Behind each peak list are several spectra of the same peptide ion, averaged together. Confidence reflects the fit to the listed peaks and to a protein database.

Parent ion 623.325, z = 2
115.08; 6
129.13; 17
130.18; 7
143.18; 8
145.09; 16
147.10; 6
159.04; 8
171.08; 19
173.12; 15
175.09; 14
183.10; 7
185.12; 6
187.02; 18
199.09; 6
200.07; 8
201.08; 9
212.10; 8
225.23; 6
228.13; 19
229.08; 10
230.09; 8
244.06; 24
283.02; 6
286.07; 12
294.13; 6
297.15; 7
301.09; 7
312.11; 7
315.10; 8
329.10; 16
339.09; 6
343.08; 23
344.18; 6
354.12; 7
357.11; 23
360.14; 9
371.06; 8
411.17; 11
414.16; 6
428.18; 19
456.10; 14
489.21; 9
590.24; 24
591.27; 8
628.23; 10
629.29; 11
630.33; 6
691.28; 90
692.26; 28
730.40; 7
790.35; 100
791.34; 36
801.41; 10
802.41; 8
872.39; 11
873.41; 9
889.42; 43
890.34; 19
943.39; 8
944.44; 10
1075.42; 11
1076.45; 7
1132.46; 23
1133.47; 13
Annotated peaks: y1 at 175.09; y3 at 360.14; y4 at 489.21; y5 at 590.24; y6 at 691.28; y7 at 790.35; y8 at 889.42; y10 at 1075.42; y11 at 1132.46; b2 at 171.08; b3 at 228.13; b4 at 357.11; b5 at 456.10; y3-NH3 at 343.08; y8-NH3 at 872.39; b4-H2O at 339.09; a2 at 143.18; a3 at 200.07; a4 at 329.10; a5 at 428.18; y5 13C at 591.27; y6 13C at 692.26; y7 13C at 791.34; y8 13C at 890.34; y10 13C at 1076.45; y11 13C at 1133.47
First choice: LGGEVVTTENAR, 0.99
Monoisotopic mass: 1244.6361 Da | Order taken from the database: N10-A11

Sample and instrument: Species sampled: Zea mays. The method of fragmentation was HCD. The fragment scans are low resolution (about ±0.5 m/z).